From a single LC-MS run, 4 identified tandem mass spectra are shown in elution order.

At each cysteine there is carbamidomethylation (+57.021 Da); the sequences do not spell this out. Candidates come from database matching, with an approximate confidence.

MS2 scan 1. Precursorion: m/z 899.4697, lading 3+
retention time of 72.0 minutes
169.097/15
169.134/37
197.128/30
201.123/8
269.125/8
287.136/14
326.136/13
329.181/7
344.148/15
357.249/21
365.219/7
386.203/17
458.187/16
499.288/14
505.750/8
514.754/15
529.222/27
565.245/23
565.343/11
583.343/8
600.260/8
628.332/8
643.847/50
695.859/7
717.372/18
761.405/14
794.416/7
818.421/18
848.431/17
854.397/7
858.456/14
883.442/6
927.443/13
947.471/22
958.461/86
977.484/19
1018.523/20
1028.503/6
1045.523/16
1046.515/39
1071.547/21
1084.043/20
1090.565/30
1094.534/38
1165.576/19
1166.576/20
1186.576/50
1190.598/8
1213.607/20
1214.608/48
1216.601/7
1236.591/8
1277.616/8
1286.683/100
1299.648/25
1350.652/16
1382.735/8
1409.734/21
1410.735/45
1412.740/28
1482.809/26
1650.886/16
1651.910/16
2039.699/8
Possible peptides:
1) RPSTSQ[Deamidated]TVSTPAPVPVIESTEAIEAK, 90%
Elemental formula: C116H194N30O43
Precursor mass error: -1.6 ppm
Species: Homo sapiens
Ions assigned: 1286.683 -> y12, 643.847 -> y12^2, 1214.608 -> b12, 1410.735 -> b14, 1046.515 -> b10, 1090.565 -> y10, 1482.809 -> y14, 1213.607 -> y24-NH3^2, 1018.523 -> a10, 977.484 -> y9, 848.431 -> y8, 1650.886 -> y16, 514.754 -> b10-H2O^2, 761.405 -> y7, 927.443 -> b9-H2O, 201.123 -> y2-NH3, 1382.735 -> a14, 365.219 -> int. PAPV, 329.181 -> y3-H2O, 1028.503 -> b10-H2O

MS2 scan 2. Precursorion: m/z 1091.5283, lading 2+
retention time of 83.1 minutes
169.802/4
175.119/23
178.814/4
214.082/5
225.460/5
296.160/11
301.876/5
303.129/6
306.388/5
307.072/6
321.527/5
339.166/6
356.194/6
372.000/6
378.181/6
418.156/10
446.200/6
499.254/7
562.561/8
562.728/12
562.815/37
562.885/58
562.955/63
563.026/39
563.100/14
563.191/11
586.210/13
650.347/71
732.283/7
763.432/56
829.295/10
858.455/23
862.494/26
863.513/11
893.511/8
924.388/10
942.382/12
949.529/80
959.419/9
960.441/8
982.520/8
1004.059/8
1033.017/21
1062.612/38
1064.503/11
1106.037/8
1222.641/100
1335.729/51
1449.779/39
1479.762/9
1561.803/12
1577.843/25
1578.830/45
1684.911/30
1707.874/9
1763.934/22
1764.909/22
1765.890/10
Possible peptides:
1) SGSADGEQNLCLSVLSSTSLR picked at isotope +1, 90%
Elemental formula: C87H149N27O36S
Species: Homo sapiens
Ions assigned: 1222.641 -> y11, 949.529 -> y9, 650.347 -> y6, 763.432 -> y7, 1335.729 -> y12, 1449.779 -> y13, 1062.612 -> y10, 862.494 -> y8, 1577.843 -> y14, 175.119 -> y1, 586.210 -> b7-H2O, 942.382 -> b10-NH3, 418.156 -> b5, 829.295 -> b9-NH3, 959.419 -> b10, 732.283 -> b8, 356.194 -> int. QNL, 303.129 -> b4, 214.082 -> b3-H2O

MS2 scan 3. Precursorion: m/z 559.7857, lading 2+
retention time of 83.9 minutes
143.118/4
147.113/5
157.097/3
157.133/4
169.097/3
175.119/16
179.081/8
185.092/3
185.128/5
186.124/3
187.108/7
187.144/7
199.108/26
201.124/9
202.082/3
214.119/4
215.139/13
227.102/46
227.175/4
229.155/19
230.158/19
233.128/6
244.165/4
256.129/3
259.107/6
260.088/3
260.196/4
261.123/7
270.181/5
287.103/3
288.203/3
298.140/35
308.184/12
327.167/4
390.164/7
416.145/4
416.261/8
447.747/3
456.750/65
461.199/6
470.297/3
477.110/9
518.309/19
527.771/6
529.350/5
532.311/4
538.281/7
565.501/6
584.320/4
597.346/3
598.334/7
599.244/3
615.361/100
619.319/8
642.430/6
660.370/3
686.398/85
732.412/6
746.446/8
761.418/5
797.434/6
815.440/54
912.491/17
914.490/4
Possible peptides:
1) [Carbamyl]-YPEAPPFVR, 99%
Elemental formula: C53H75N13O14
Precursor mass error: +1.1 ppm
Species: Homo sapiens
Ions assigned: 615.361 -> y5, 686.398 -> y6, 456.750 -> y8^2, 815.440 -> y7, 227.102 -> int. PE, 298.140 -> int. PEA, 199.108 -> int. PE-CO, 518.309 -> y4, 912.491 -> y8, 175.119 -> y1, 308.184 -> y5^2, 179.081 -> a1, 598.334 -> y5-NH3, 797.434 -> y7-H2O, 447.747 -> y8-H2O^2, 169.097 -> int. AP

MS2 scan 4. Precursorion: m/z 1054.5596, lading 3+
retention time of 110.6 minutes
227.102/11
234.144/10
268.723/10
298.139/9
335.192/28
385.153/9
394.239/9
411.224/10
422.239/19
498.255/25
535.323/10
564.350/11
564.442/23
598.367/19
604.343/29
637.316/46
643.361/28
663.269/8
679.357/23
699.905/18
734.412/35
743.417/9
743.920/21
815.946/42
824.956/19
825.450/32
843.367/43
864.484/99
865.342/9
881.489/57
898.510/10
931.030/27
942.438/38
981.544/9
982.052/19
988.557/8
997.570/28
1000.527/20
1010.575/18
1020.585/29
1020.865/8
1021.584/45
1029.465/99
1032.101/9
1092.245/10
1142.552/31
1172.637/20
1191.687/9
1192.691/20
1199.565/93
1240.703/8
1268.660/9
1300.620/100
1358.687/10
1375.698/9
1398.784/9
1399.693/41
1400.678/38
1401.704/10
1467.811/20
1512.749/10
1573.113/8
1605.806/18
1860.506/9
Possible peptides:
1) KVPEPEAIPPNILSYLVTGISVNCAYTSK picked at isotope +1, 90%
Elemental formula: C143H230N34O44S
Species: Homo sapiens
Ions assigned: 1300.620 -> y12, 864.484 -> b8, 1029.465 -> y9, 1199.565 -> y11, 881.489 -> b16^2, 637.316 -> int. PEPEAI, 843.367 -> y7, 815.946 -> b15-H2O^2, 1399.693 -> y13, 942.438 -> y8, 734.412 -> b14-H2O^2, 825.450 -> b15^2 iso1, 1142.552 -> y10, 643.361 -> b12^2, 335.192 -> y3, 931.030 -> b17^2, 498.255 -> y4, 743.920 -> b14^2 iso1, 1172.637 -> b11, 1467.811 -> b14-H2O, 422.239 -> int. IPPN, 982.052 -> b18^2 iso1, 824.956 -> b15^2, 699.905 -> b13^2, 227.102 -> int. PE, 411.224 -> int. PEAI, 234.144 -> y2, 1512.749 -> y14, 535.323 -> int. PPNIL, 743.417 -> b14^2, 298.139 -> int. PEA, 1398.784 -> b13, 981.544 -> b18^2

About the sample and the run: The sample was obtained from Homo sapiens. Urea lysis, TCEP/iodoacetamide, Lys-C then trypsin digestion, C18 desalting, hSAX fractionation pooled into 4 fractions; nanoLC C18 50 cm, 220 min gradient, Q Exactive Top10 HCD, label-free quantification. Sample details: strain: NB4; material: cells; medium: RPMI-1640; method: label-free nanoLC-MS/MS, Q Exactive, Top10 HCD. The peptides result from digestion with trypsin. Fragmentation used: HCD.